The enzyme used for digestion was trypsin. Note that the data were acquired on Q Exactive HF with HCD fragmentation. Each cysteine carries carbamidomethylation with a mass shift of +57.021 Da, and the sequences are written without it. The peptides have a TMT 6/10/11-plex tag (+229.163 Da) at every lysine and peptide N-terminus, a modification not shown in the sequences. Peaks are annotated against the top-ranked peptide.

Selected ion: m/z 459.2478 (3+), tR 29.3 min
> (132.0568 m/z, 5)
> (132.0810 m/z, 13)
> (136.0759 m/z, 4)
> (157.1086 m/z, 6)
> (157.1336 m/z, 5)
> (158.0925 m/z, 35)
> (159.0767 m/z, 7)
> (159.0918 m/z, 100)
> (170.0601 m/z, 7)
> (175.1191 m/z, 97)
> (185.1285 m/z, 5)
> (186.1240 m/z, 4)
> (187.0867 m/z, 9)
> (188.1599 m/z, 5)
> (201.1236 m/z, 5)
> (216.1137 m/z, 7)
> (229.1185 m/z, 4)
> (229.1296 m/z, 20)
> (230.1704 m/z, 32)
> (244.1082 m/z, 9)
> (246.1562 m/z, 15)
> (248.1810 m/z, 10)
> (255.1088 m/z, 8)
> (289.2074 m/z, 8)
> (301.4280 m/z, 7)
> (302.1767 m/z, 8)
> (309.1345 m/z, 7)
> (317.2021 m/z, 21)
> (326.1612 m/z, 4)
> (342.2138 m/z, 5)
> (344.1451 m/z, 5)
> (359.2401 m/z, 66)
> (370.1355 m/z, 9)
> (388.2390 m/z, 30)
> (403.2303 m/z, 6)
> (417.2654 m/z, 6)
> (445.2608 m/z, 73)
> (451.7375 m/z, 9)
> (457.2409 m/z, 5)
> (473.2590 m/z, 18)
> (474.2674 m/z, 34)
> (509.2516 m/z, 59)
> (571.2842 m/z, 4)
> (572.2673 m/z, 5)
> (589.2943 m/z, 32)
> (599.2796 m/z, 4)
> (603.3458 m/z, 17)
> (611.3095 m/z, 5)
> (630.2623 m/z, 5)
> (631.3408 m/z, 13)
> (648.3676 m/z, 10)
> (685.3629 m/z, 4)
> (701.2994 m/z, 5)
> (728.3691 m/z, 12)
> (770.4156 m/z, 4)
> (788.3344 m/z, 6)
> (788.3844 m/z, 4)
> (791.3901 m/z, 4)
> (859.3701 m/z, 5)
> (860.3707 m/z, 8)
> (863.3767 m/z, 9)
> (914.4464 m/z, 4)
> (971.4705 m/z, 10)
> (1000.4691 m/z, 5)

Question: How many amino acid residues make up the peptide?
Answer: 10 residues.

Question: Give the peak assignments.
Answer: y1-H2O+ (157.1086), int(LA-CO) (157.1336), y1-NH3+ (158.0925), W immonium (159.0918), y1+ (175.1191), int(LA) (185.1285), int(DL-CO) (201.1236), int(GW-CO) (216.1137), int(DL) (229.1185), y2-NH3+ (229.1296), whole tag (230.1704), int(GW) (244.1082), y2+ (246.1562), a1+ (289.2074), b1+ (317.2021), y3-NH3+ (342.2138), int(DDL) (344.1451), y3+ (359.2401), b2+ (388.2390), a3+ (417.2654), b3+ (445.2608), b6++ (451.7375), y4-NH3+ (457.2409), y4+ (474.2674), b7++ (509.2516), y5-H2O+ (571.2842), y5-NH3+ (572.2673), y5+ (589.2943), a4+ (603.3458), b4+ (631.3408), y6-NH3+ (728.3691), b5-NH3+ (770.4156), y7-NH3+ (914.4464), y8-NH3+ (971.4705), b7-NH3+ (1000.4691)

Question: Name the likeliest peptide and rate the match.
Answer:
1) SAGWRDDLAR (confidence 0.99)

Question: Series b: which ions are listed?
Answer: b1, b2, b3, b4, b6 and b7.

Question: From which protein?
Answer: Glutamate receptor ionotropic, NMDA 2D (Grin2d, Q03391), residues 306 to 315.